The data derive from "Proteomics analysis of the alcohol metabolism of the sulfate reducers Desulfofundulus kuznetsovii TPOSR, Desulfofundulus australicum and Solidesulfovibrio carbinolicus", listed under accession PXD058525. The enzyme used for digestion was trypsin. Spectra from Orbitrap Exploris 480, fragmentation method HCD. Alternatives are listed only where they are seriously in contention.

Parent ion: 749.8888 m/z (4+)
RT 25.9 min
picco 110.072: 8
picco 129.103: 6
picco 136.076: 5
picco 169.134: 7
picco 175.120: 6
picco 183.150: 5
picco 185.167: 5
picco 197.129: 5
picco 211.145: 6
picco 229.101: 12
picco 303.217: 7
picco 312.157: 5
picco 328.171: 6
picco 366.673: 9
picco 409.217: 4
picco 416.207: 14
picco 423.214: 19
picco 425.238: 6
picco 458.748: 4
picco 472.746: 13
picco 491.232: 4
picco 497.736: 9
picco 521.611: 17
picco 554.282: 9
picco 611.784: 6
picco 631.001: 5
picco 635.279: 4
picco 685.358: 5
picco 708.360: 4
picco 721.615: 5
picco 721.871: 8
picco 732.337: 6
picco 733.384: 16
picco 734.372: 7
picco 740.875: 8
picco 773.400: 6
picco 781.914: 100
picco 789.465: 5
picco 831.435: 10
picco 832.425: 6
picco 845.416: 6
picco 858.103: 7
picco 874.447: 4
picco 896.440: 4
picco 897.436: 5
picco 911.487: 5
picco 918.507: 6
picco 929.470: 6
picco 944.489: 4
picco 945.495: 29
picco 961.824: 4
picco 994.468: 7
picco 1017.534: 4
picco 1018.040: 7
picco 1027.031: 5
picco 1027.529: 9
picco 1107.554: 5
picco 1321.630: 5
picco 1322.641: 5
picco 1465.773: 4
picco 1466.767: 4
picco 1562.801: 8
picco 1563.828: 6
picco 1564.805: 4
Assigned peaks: y1 +R 175.120, y2 +K 303.217, y6 789.465, y7 +E 918.507, y13 1465.773, y13(2+) 733.384, y14 +P 1562.801, y14(2+) 781.914, y14(3+) 521.611, y15(2+) +V 831.435, y17(2+) +PM 945.495, y18(2+) +Y 1027.031, y23(3+) 858.103, y24(3+) +D 896.440, y25(3+) +V 929.470, y26(3+) +P 961.824, y26(4+) 721.615, b2 +IP 211.145, b4 +VD 425.238, b7 +PDA 708.360, b8 +H 845.416, b8(2+) 423.214, b9 +V 944.489, b9(2+) 472.746, b10 +Y 1107.554, b10(2+) 554.282, y14-17(2+) 773.400, y18-18(2+) 1018.040, a2 183.150, int PV-28 169.134, int PV 197.129, int PM 229.101, int PVD 312.157, int PMV 328.171, int VYPM 491.232, imm(H) 110.072, imm(Y) 136.076, y26(4+) 13C 721.871, y18(2+) 13C 1027.529, y13 13C 1466.767
Top hit: IPVDPDAHVYPMVPPGAANHEMILEKR
Match confidence: near certain
Modifications: none
Molecular formula: C134H210N36O38S2
Mass error: +7.1 ppm
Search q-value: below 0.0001
Source protein: Acetolactate synthase (ilvB, A0A4P6HZ04)
Measured neutral mass: 2995.526 Da